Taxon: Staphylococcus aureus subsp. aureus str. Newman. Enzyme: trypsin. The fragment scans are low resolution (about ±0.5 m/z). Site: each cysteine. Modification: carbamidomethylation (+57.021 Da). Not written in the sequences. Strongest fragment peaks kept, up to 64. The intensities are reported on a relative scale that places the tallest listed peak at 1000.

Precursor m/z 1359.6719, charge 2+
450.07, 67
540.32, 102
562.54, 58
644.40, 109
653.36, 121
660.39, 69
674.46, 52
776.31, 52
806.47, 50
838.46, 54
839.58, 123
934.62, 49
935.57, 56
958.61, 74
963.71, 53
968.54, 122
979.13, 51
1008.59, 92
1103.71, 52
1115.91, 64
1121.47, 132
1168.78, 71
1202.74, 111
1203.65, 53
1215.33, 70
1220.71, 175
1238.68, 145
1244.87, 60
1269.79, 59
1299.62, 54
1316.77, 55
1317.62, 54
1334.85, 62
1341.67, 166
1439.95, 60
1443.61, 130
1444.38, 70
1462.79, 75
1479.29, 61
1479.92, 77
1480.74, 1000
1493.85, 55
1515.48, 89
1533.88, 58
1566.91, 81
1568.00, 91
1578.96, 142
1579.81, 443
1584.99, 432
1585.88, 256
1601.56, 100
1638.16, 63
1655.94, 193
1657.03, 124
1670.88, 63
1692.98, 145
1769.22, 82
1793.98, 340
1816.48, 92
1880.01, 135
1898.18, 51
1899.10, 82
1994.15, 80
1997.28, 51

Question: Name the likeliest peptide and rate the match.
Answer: YPEFTSSLTLVNPTSIEGELPEER(+10)
Match confidence: 99%

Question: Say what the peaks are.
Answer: 540.32 y4 | 653.36 y5 | 839.58 y7 | 968.54 y8 | 1008.59 b9-H2O | 1121.47 b10-H2O | 1168.78 y10 | 1220.71 b11-H2O | 1238.68 b11 | 1269.79 y11 | 1334.85 b12-H2O | 1462.79 y13-H2O | 1480.74 y13 | 1533.88 b14-NH3 | 1579.81 y14 | 1692.98 y15 | 1793.98 y16 | 1880.01 b17 | 1994.15 y18

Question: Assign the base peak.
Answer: mz=1480.74; ion=y13; description=the last 13 residues (NPTSIEGELPEER), charge 1+

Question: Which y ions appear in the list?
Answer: y4, y5, y7, y8, y10, y11, y13, y14, y15, y16 and y18.

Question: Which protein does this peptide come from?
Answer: Hydrolase (NWMN_0584, A0A0H3K7C3), residues 106 to 129.